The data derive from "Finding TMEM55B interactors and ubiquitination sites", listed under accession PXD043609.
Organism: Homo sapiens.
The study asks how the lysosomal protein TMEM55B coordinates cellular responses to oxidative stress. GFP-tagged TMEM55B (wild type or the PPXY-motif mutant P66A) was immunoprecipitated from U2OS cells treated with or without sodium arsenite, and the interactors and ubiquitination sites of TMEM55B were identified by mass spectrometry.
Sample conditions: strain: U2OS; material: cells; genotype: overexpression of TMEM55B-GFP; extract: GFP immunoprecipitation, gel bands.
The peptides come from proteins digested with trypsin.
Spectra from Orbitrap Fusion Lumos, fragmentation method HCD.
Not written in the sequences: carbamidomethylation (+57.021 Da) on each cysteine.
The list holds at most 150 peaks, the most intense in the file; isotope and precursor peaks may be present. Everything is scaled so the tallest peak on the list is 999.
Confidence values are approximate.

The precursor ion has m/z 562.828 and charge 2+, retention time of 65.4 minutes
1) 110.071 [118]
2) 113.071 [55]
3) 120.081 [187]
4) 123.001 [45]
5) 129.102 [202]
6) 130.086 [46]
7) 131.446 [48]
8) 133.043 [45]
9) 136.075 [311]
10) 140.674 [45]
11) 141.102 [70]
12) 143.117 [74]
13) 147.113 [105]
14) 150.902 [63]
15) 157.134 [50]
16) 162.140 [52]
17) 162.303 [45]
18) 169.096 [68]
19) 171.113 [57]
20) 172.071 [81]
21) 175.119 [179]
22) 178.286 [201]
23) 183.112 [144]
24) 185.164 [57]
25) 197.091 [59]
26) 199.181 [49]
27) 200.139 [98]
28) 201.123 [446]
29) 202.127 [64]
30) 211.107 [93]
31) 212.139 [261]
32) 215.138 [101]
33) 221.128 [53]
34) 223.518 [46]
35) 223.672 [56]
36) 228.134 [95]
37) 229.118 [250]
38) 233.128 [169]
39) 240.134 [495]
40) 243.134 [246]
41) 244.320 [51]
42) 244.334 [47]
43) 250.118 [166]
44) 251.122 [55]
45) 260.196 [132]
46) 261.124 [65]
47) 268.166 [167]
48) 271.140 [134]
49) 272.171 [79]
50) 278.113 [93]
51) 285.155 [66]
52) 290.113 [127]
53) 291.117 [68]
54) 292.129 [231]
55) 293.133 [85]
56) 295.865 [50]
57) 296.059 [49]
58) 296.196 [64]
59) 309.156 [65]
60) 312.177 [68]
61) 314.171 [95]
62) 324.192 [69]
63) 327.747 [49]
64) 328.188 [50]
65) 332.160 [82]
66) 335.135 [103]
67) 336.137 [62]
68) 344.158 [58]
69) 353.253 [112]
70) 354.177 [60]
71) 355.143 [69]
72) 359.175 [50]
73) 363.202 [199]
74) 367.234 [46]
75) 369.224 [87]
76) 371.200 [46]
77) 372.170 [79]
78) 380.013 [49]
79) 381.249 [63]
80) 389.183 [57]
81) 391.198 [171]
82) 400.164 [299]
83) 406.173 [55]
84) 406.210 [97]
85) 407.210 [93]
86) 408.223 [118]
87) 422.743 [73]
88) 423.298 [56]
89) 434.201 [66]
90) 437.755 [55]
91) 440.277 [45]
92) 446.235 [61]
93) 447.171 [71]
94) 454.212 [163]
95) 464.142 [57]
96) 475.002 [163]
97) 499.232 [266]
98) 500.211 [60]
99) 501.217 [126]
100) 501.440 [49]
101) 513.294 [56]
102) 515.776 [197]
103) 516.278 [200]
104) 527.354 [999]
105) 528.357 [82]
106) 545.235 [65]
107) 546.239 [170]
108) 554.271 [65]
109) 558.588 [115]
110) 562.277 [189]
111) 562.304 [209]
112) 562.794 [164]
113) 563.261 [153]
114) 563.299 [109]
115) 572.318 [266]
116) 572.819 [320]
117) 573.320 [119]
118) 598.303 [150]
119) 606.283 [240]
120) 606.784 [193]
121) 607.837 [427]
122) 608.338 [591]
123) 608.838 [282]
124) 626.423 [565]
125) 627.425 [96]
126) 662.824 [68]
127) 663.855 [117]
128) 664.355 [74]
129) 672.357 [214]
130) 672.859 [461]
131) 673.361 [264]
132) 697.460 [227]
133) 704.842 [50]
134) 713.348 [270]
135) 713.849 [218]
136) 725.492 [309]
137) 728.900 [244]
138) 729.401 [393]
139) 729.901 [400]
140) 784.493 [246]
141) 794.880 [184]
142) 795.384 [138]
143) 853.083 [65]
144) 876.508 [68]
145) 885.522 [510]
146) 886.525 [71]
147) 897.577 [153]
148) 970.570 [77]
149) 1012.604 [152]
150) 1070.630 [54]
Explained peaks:
| m/z | ion |
|---|---|
| 527.354 | y5 |
| 626.423 | y6 |
| 885.522 | y8 |
| 240.134 | b2 |
| 725.492 | y7 |
| 400.164 | b3 |
| 499.232 | b4 |
| 212.139 | a2 |
| 129.102 | y1-H2O |
| 268.166 | internal PGI |
| 598.303 | b5 |
| 260.196 | y2 |
| 147.113 | y1 |
| 627.425 | y6 M+1 |
| 528.357 | y5 M+1 |
| 372.170 | a3 |
| 886.525 | y8 M+1 |
| 296.196 | internal VVP |
| 381.249 | internal PGII |
| 359.175 | internal CVV |
| 367.234 | internal VPGI |
| 130.086 | y1-NH3 |
| 133.043 | Imm-C(cam) |
Leading candidate: [Delta:H(2)C(2)]-VNCVVPGIIK
Probability correct: 0.75
Observed mass: 1123.641 Da